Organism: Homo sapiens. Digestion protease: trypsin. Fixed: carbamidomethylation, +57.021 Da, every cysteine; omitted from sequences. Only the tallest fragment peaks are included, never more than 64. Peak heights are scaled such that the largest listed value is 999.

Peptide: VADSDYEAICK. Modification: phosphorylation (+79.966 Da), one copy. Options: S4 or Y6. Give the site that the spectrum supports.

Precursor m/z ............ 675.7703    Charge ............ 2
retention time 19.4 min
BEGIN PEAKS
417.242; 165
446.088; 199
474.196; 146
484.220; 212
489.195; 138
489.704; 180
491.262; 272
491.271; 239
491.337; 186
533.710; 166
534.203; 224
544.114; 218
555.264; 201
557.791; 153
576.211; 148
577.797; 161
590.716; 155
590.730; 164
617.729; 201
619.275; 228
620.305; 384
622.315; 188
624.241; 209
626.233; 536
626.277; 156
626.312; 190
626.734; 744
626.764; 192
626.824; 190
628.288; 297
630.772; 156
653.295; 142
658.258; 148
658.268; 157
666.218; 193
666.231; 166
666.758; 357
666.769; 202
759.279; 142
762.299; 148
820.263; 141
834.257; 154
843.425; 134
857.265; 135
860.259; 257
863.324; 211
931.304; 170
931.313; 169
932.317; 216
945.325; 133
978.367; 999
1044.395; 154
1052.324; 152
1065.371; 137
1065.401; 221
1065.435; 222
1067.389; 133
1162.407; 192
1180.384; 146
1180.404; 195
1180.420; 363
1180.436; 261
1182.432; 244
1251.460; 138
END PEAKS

Site = Y6; peptide = VADSDY[+79.9663]EAICK. y6 at 863.324 and y7 at 978.367 can be matched with the modification on Y6, but not with it on S4.

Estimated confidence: almost certain, 99%
Fragment annotation: 491.262 -> y4, 620.305 -> y5, 863.324 -> y6, 978.367 -> y7, 1065.401 -> y8, 1180.420 -> y9, 590.716 -> y9++, 1251.460 -> y10, 626.233 -> y10++, 860.259 -> b7, 931.304 -> b8, 1044.395 -> b9, 1162.407 -> y9-H2O, 617.729 -> y10-NH3++, 666.758 -> precursor-H2O++, 626.734 -> y10++ iso1